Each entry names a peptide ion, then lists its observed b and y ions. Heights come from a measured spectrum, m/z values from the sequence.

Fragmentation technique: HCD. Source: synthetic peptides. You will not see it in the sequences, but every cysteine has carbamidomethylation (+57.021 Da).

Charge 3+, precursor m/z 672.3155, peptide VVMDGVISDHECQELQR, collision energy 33
673.363 [999] y5 / 908.901 [584] y15 2+
416.262 [503] y3 / 199.144 [428] b2
785.868 [422] y13 2+ / 1301.554 [417] y10
707.823 [372] y11 2+ / 175.119 [329] y1
1099.495 [277] y8 / 962.436 [254] y7
833.393 [248] y6 / 843.381 [245] y14 2+
651.281 [237] y10 2+ / 1214.522 [228] y9
1414.638 [209] y11 / 550.251 [165] y8 2+
303.178 [110] y2 / 757.357 [79] y12 2+
607.765 [74] y9 2+ / 545.304 [57] y4
958.435 [45] y16 2+

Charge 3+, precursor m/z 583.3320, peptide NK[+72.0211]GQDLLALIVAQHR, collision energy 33
610.342 [999] y5 / 723.426 [768] y6
511.274 [581] y4 / 907.547 [546] y8
836.510 [486] y7 / 315.166 [261] b2
728.357 [245] b6 / 175.119 [186] y1
1020.631 [162] y9 / 440.236 [155] y3
615.273 [144] b5 / 912.479 [134] b8
421.224 [100] b7 2+ / 312.178 [100] y2
841.441 [89] b7 / 305.675 [85] y5 2+
717.415 [81] y13 2+ / 362.217 [72] y6 2+
456.743 [62] b8 2+ / 364.682 [52] b6 2+
1248.742 [47] y11 / 1025.563 [44] b9
418.759 [42] y7 2+ / 256.140 [39] y4 2+
454.277 [35] y8 2+ / 510.819 [31] y9 2+
1133.715 [28] y10 / 500.246 [24] b4
688.904 [22] y12 2+ / 372.188 [19] b3
624.875 [18] y11 2+ / 567.361 [18] y10 2+
513.285 [17] b9 2+

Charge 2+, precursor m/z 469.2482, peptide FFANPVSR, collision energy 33
643.352 [999] y6 / 458.272 [559] y4
572.315 [295] y5 / 790.421 [222] y7
175.119 [195] y1 / 295.144 [192] b2
229.640 [70] y4 2+ / 366.181 [49] b3
262.151 [48] y2 / 361.219 [24] y3

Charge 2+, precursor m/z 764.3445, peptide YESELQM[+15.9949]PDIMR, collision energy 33
631.323 [999] y5 / 293.113 [531] b2
778.359 [421] y6 / 906.417 [407] y7
419.243 [330] y3 / 1235.576 [307] y10
175.119 [241] y1 / 1019.501 [235] y8
380.145 [182] b3 / 306.159 [109] y2
1148.544 [66] y9 / 1364.618 [45] y11
509.188 [43] b4

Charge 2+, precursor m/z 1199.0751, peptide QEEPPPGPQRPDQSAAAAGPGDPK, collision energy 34
244.166 [999] y2 / 1006.003 [200] y21 2+
570.288 [149] y6 / 147.113 [115] y1
513.267 [100] y5 / 1328.623 [92] b12
641.325 [66] y7 / 957.477 [64] y20 2+
1070.525 [52] y22 2+ / 1756.825 [52] b17
258.108 [50] b2 / 1827.862 [36] b18
878.916 [35] b17 2+ / 387.151 [33] b3

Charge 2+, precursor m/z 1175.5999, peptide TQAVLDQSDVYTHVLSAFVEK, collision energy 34
301.151 [999] b3 / 230.114 [806] b2
400.219 [240] b4 / 680.361 [197] y6
793.445 [175] y7 / 276.155 [140] y2
147.113 [139] y1 / 522.292 [128] y4
1594.811 [121] y14 / 1029.573 [120] y9
1293.684 [115] y11 / 593.329 [102] y5
892.514 [101] y8 / 375.224 [88] y3
1130.620 [85] y10 / 513.303 [82] b5
1507.779 [81] y13 / 1458.686 [77] b13
861.938 [71] y15 2+ / 919.452 [64] y16 2+

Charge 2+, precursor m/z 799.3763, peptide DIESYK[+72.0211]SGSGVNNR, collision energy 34
175.119 [999] y1 / 790.380 [708] y8
990.496 [423] y9 / 229.118 [308] b2
1240.592 [223] y11 / 1153.560 [159] y10
403.205 [159] y3

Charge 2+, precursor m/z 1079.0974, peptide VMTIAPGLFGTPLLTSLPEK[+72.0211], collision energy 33
1641.910 [999] y15 / 445.229 [836] y3
332.164 [725] b3 / 1069.614 [682] y9
1227.683 [452] y11 / 1374.751 [450] y12
231.116 [432] b2 / 645.345 [260] y5
746.393 [249] y6 / 1170.662 [157] y10
1544.857 [154] y14 / 1712.947 [147] y16
1712.966 [147] b17 / 859.477 [130] y7
348.177 [104] y2 / 558.313 [87] y4

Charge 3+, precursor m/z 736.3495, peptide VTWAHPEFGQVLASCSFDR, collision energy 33
842.346 [999] y7 / 1153.542 [771] b10
771.309 [735] y6 / 955.430 [623] y8
1252.611 [318] b11 / 175.119 [311] y1
1054.486 [225] y18 2+ / 1054.499 [225] y9
595.299 [221] b5 / 684.277 [205] y5
524.246 [189] y4 / 1025.484 [156] b9
577.275 [143] b10 2+ / 201.123 [135] b2
968.462 [64] b8 / 821.394 [62] b7
437.214 [60] y3 / 626.809 [50] b11 2+
290.146 [42] y2 / 1612.742 [40] y14
342.642 [34] y5 2+ / 458.240 [33] b4
1365.695 [25] b12 / 387.203 [21] b3
386.158 [20] y6 2+ / 692.352 [16] b6
1003.963 [11] y17 2+ / 683.351 [10] b12 2+
484.735 [10] b8 2+ / 806.875 [10] y14 2+
513.246 [10] b9 2+

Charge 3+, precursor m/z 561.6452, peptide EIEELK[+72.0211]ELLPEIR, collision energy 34
514.298 [999] y4 / 288.203 [314] y2
627.382 [232] y5 / 869.509 [183] y7
257.653 [167] y4 2+ / 740.466 [122] y6
175.119 [103] y1 / 243.134 [84] b2
814.419 [83] b6 / 943.462 [80] b7
501.219 [77] b4 / 614.303 [70] b5
417.246 [62] y3 / 372.177 [43] b3
209.126 [26] y3 2+

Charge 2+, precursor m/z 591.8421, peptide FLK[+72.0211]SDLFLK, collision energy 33
922.524 [999] y7 / 722.408 [712] y6
147.113 [279] y1 / 520.349 [204] y4
407.265 [197] y3 / 261.160 [197] b2
260.197 [192] y2 / 461.276 [173] b3
1035.609 [158] y8 / 663.335 [130] b5
518.308 [114] y8 2+ / 776.419 [103] b6
635.376 [96] y5 / 461.766 [87] y7 2+
548.308 [46] b4 / 388.713 [14] b6 2+

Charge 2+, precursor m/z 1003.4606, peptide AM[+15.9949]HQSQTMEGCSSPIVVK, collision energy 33
555.386 [999] y5 / 147.113 [685] y1
345.250 [636] y3 / 246.181 [547] y2